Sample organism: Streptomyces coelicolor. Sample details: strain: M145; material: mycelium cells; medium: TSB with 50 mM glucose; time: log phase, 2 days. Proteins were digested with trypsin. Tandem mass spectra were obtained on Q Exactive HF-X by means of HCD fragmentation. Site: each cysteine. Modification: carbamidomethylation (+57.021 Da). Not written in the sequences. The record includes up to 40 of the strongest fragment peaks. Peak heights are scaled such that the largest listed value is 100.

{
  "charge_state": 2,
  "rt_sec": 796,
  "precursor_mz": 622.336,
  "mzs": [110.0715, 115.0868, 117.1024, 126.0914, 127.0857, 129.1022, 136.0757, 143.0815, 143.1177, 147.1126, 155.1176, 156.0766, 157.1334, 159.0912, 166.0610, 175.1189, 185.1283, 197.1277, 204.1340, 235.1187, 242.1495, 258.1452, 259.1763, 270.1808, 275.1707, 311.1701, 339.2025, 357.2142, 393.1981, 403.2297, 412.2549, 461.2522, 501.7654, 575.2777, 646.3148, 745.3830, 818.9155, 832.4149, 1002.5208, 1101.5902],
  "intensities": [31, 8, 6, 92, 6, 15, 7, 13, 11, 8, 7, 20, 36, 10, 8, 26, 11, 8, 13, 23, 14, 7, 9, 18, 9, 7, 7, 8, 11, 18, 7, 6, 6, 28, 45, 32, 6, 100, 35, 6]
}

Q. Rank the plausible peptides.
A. AAVK(ac)SVAGDLDR
Est. probability: 99%
Could also be: none close

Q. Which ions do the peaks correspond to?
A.
115.09 a2
126.09 imm. K(ac)-NH3
143.08 b2
143.12 imm. K(ac)
175.12 y1
242.15 b3
258.15 int. K(ac)S
270.18 int. VK(ac)
339.20 int. VK(ac)S-H2O
357.21 int. VK(ac)S
403.23 y3
412.25 b4
501.77 y9++
575.28 y5
646.31 y6
745.38 y7
832.41 y8
1002.52 y9
1101.59 y10

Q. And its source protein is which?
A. Endoribonuclease L-PSP/chorismate mutase-like domain-containing protein (SCO3575, Q9XA38), residues 76 to 87.

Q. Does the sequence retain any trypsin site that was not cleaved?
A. No missed sites.

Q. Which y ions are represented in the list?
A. y1, y3, y5, y6, y7, y8, y9 and y10.

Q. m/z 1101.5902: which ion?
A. m/z: 1101.5902 | Ion: y10 | Description: the last 10 residues (VKSVAGDLDR), charge 1+